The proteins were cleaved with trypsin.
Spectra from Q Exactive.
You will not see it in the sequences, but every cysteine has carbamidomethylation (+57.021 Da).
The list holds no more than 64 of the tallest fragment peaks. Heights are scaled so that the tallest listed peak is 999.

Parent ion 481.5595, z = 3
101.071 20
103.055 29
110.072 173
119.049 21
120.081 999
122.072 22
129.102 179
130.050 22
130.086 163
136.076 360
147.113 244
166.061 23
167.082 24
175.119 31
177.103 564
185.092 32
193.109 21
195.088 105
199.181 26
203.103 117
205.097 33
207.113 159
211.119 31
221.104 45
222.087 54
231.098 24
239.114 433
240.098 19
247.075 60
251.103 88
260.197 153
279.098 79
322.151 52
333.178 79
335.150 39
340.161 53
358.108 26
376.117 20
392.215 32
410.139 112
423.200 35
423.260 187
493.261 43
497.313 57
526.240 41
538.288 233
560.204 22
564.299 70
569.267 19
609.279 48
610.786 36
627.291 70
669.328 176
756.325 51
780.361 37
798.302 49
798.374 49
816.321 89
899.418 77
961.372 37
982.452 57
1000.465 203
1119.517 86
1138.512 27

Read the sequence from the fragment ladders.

From precursor m/z 481.5595 and charge 3+, the neutral mass comes to 1441.657 Da.

y ladder, starting at 19.018 for water plus a proton, read from the C-terminus:
y1 147.113: +128.095 = K
y2 260.197: +113.084 = L/I
y3 423.260: +163.063 = Y
y4 538.288: +115.028 = D
y5 669.328: +131.040 = M
y6 798.374: +129.046 = E
y7 899.418: +101.044 = T
y8 1000.465: +101.047 = T
MH+ - last y ion: 442.20 = residues left unassigned

The steps fix (442.20 Da)TTEMDYLK, where a mass stands for residues that they leave open. Any L could be I.

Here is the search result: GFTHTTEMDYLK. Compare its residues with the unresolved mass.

442.20: GFTH, 442.196 by calculation
Peptide mass: 1441.655 Da (calculated).

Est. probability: 0.99
Peak labels: F immonium (120.081), a2 (177.103), internal TH (239.114), Y immonium (136.076), y1 (147.113), y4 (538.288), y8 (1000.465), y3 (423.260), y1-H2O (129.102), y5 (669.328), H immonium (110.072), y1-NH3 (130.086), y2 (260.197), internal TT (203.103), internal MDY (410.139), internal DY-CO (251.103), y9-H2O (1119.517), internal DY (279.098), y7 (899.418), b6-H2O (627.291), internal MD (247.075), y8-H2O (982.452), internal THT (340.161), internal THT-H2O (322.151), b7-H2O (756.325), y6 (798.374), internal TH-H2O (221.104), b5-H2O (526.240), y6-H2O (780.361), y10-H2O^2+ (610.786), b2 (205.097), internal TT-H2O (185.092), internal TH-CO (211.119), internal EMD-H2O (358.108), internal TE (231.098), internal EMD (376.117), y9^2+ (569.267)